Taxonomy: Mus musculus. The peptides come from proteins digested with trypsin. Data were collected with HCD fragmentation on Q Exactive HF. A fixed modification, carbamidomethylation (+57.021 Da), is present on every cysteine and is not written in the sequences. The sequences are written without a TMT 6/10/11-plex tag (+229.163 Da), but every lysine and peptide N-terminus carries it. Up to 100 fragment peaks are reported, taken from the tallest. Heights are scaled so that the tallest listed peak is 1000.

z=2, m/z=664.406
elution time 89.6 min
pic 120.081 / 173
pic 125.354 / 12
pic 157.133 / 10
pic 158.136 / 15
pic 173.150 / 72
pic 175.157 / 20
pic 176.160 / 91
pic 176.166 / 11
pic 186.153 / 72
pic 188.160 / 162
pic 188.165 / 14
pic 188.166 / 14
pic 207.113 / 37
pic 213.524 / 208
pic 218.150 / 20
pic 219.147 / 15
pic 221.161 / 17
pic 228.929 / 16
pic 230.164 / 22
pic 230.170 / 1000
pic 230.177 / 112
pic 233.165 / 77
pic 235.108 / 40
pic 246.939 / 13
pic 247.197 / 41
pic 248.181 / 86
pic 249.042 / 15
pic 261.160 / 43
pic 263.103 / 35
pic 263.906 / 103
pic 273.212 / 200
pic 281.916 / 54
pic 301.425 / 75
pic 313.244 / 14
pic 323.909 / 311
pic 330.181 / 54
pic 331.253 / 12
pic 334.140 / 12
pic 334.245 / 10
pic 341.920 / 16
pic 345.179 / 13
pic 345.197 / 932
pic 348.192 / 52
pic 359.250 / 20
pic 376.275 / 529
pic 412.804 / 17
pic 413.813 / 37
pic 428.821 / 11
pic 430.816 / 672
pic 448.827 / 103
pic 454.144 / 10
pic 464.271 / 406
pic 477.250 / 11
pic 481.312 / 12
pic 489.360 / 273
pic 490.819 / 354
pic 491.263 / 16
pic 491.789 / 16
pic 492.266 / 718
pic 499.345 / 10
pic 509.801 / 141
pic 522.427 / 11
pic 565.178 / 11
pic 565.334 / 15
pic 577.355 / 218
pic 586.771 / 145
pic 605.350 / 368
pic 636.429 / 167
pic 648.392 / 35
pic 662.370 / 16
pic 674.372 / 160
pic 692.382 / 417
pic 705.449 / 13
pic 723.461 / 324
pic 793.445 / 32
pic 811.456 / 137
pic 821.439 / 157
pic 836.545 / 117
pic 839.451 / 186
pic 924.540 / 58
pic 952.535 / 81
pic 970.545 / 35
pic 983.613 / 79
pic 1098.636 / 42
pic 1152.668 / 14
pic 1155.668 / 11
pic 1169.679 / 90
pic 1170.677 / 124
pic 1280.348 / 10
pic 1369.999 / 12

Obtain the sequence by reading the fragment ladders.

Neutral mass 1326.797 Da (precursor m/z 664.406, 2+).

Beginning at water plus a proton (19.018), read the y ions from the C-terminus:
y1 376.275: +357.257 = K(+229.16)
y2 489.360: +113.085 = L/I
y3 636.429: +147.069 = F
y4 723.461: +87.032 = S
y5 836.545: +113.084 = L/I
y6 983.613: +147.068 = F
Last y ion to MH+: 344.19 = D with the terminal +229.16

b series read N-terminus first; origin at a proton (1.007):
b1 345.197: +344.190 = D with the terminal +229.16
b2 492.266: +147.069 = F
b3 605.350: +113.084 = L/I
b4 692.382: +87.032 = S
b5 839.451: +147.069 = F
b6 952.535: +113.084 = L/I
Spacing between the final b ion and MH+ minus water: 357.26 = K(+229.16)

Match: DFISFIK, calculated mass 1326.795 Da. Telling L from I takes more than these masses.

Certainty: near certain
Peaks accounted for:
imm. F: 120.081
SF-CO internal: 207.113
intact tag: 230.170
FI-CO internal: 233.165
SF internal: 235.108
FI internal: 261.160
FIS-H2O internal: 330.181
b1: 345.197
FIS internal: 348.192
y1-NH3: 359.250
y1: 376.275
a2: 464.271
y2: 489.360
b2: 492.266
a3: 577.355
b3: 605.350
y3: 636.429
b4-H2O: 674.372
b4: 692.382
y4-H2O: 705.449
y4: 723.461
a5: 811.456
b5-H2O: 821.439
y5: 836.545
b5: 839.451
a6: 924.540
b6: 952.535
y6: 983.613